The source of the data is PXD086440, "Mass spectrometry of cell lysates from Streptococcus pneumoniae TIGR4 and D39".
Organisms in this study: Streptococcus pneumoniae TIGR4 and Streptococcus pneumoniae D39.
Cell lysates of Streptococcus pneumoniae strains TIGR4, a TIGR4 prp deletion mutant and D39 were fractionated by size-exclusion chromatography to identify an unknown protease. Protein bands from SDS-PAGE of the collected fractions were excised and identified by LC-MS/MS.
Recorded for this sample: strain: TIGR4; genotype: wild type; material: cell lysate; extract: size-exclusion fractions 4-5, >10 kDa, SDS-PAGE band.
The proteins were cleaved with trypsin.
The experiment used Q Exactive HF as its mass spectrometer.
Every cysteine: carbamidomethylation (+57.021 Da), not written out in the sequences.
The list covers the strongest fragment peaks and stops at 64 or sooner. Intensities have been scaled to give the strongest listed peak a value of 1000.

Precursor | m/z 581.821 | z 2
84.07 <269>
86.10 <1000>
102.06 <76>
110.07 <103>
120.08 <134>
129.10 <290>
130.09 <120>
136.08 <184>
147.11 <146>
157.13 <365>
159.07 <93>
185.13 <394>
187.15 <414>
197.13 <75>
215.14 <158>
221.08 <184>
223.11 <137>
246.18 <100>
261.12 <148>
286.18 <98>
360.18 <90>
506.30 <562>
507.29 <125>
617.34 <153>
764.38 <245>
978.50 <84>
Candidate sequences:
1) IATIEEPYVK | 0.99
PTMs: none
Share of listed intensity explained: 79%
Cleavages seen: 6 of 9
Measured neutral mass: 1161.627 Da
Order taken from the database: I1-A2, P7-Y8
Peak labels:
84.07 <269> (?)
86.10 <1000> (immonium L/I)
102.06 <76> (immonium E)
110.07 <103> (?)
120.08 <134> (?)
129.10 <290> (y1-H2O)
130.09 <120> (y1-NH3)
136.08 <184> (immonium Y)
147.11 <146> (y1)
157.13 <365> (a2)
159.07 <93> (?)
185.13 <394> (b2)
187.15 <414> (internal TI-CO)
197.13 <75> (?)
215.14 <158> (internal TI)
221.08 <184> (?)
223.11 <137> (?)
246.18 <100> (y2)
261.12 <148> (internal PY)
286.18 <98> (b3)
360.18 <90> (?)
506.30 <562> (y4)
507.29 <125> (?)
617.34 <153> (y5-H2O)
764.38 <245> (y6)
978.50 <84> (y8)